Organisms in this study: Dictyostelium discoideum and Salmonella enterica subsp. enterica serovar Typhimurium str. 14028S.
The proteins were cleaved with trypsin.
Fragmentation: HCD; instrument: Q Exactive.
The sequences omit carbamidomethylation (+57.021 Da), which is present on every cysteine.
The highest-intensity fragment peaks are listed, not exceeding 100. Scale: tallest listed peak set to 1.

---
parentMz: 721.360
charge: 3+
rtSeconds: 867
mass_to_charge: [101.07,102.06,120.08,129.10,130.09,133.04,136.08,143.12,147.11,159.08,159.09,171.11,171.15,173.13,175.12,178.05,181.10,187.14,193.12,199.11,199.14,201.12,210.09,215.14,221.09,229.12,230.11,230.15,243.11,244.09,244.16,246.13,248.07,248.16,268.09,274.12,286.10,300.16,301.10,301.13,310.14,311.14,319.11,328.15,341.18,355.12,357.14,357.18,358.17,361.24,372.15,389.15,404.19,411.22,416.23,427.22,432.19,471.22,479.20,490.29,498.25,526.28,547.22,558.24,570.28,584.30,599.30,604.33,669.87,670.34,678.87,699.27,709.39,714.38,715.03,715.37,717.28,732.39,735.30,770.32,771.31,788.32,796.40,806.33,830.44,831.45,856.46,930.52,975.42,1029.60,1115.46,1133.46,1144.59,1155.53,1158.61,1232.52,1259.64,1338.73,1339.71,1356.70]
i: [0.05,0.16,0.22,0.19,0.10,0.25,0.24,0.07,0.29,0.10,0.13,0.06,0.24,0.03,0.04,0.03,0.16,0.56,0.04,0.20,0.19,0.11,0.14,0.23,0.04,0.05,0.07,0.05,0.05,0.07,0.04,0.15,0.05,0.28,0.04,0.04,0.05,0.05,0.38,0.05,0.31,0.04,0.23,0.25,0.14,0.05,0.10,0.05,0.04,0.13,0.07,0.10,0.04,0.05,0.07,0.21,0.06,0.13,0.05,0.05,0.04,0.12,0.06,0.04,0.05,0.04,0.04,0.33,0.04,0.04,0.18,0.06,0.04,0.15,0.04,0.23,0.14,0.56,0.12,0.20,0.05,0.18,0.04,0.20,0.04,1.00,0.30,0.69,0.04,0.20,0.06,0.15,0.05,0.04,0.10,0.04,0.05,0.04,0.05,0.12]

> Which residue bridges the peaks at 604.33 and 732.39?
Between the peaks lies a gap of 128.06, matching glutamine (Q), for which the residue mass is 128.06.

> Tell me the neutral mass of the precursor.
2161.058 Da, calculated as (m/z − 1.00728) × 3.

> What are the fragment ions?
  831.45 y7
  930.52 y8
  732.39 y6
  187.14 internal-IT-28
  301.10 b3-18
  604.33 y5
  310.14 internal-PTE-18
  147.11 y1
  248.16 y2
  328.15 internal-PTE
  133.04 Imm-C(cam)
  171.15 internal-VV-28
  319.11 b3
  215.14 internal-IT
  427.22 internal-PTEV
  806.33 b8
  199.11 internal-PT
  1029.60 y9
  129.10 y1-18
  199.14 internal-VV
  788.32 b8-18
  678.87 y12^2+
  102.06 Imm-E
  181.10 internal-PT-18
  714.38 y6-18
  1133.46 b11
  246.13 internal-CI-28
  717.28 b7-18
  471.22 internal-VQNE
  361.24 y3
  526.28 internal-PTEVV
  735.30 b7
  201.12 internal-ID-28
  130.09 y1-17
  389.15 internal-CID
  159.08 b2
  244.09 internal-NE
  416.23 y7^2+
  372.15 internal-QNE
  547.22 b5
  1115.46 b11-18
  171.11 internal-PT-28
  432.19 b4
  101.07 Imm-Q
  243.11 internal-QN
  229.12 internal-ID
  248.07 internal-SC
  230.15 y2-18
  490.29 y4
  357.18 internal-NEI
  1339.71 y12-17
  1338.73 y12-18
  404.19 a4
  669.87 y12-18^2+
  274.12 internal-CI

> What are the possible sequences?
ASCIDSTAPTEVVVQNEITK
Est. probability: 0.99

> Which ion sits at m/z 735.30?
At m/z 735.30 the ion is b7, which denotes the first 7 residues (ASCIDST), charge 1+.